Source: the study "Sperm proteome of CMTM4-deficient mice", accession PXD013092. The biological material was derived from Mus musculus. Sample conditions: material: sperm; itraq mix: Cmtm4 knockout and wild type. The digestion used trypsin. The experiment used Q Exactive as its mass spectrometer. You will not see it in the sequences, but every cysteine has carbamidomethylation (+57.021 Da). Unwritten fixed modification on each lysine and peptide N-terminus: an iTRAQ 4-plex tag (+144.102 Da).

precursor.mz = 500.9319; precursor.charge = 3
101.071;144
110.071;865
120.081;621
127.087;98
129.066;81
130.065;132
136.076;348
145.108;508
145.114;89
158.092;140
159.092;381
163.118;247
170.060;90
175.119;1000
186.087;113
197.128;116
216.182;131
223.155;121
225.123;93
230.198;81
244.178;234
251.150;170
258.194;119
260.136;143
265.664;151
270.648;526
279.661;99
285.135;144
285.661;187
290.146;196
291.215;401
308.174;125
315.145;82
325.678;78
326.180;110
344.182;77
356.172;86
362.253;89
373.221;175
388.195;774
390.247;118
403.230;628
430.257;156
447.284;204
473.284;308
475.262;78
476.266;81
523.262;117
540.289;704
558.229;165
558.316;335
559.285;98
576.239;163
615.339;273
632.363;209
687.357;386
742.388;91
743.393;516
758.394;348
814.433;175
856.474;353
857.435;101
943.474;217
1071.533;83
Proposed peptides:
* VWQGQAFHLDR (very high)
Molecular formula: C66[13C]3H101N20[15N]O17
Theoretical neutral mass: 1499.7755 Da
From protein: Inner nuclear membrane protein Man1 (Lemd3, Q9WU40)
Organism: Mus musculus
Residues whose order the peaks leave open: none
Peak assignments:
101.07 → imm(Q)
110.07 → imm(H)
120.08 → imm(F)
145.11 → tag ion
158.09 → y1-NH3
159.09 → imm(W)
175.12 → y1
186.09 → internal-QG
216.18 → a1
223.16 → internal-HL-CO
244.18 → b1
251.15 → internal-HL
270.65 → y4^2
285.14 → internal-FH
290.15 → y2
315.15 → internal-WQ
344.18 → y5^2
356.17 → internal-AFH
403.23 → y3
430.26 → b2
523.26 → y4-NH3
540.29 → y4
558.32 → b3
615.34 → b4
687.36 → y5
743.39 → b5
758.39 → y6
814.43 → b6
943.47 → y8
1071.53 → y9